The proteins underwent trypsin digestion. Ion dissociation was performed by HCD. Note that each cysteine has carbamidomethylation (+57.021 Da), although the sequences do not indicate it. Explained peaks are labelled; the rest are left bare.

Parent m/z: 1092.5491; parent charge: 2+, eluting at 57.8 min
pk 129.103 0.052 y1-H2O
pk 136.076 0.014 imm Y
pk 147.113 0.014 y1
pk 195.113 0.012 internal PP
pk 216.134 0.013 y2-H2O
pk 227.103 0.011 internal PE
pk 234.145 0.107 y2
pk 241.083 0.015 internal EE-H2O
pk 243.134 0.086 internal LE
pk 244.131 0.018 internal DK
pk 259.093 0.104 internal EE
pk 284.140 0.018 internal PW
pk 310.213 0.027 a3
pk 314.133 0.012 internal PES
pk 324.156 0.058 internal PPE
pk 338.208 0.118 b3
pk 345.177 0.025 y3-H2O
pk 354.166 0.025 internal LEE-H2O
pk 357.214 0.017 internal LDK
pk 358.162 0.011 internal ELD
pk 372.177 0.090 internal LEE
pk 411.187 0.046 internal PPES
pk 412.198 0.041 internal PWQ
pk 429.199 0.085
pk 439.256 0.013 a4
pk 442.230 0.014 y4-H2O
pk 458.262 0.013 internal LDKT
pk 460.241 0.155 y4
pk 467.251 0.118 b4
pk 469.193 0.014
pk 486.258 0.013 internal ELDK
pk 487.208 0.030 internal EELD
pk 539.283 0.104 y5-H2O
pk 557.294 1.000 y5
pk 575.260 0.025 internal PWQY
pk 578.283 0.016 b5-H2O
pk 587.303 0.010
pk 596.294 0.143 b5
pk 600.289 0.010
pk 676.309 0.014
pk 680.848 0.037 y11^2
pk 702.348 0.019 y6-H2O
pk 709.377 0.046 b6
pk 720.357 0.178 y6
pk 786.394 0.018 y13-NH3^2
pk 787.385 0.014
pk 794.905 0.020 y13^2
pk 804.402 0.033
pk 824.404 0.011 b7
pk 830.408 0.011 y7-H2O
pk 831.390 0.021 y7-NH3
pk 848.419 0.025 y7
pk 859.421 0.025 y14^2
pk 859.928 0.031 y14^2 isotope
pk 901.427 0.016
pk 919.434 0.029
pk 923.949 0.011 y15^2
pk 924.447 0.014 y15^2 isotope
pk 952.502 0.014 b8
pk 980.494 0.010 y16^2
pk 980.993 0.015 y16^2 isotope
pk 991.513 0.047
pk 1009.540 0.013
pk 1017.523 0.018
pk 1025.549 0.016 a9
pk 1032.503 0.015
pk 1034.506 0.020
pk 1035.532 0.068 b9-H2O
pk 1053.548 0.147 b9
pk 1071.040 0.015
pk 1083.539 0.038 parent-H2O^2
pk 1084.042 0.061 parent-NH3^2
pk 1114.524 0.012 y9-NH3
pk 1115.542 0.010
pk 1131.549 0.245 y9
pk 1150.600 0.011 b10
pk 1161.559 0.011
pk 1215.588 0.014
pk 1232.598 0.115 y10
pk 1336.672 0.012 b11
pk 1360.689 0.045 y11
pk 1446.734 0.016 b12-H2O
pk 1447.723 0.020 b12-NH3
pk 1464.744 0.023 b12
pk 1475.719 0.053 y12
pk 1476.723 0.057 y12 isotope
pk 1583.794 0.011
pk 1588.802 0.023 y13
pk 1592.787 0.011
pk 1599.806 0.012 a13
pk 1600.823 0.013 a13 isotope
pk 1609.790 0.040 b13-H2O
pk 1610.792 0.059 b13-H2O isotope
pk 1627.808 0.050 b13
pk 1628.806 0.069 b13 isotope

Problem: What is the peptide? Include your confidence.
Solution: (pyro)-QLLEELDKTPWQYPPESK
Posterior probability: 99%
Close rivals: none in contention

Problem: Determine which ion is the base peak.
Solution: m/z 557.294 is due to y5, that is, the last 5 residues (PPESK), charge 1+.

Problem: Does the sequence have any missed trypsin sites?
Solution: The enzyme failed to cut after K8, giving a count of 1.

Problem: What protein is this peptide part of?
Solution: 2-hydroxyacyl-CoA lyase 1 (HACL1, Q9UJ83), residues 331 to 348.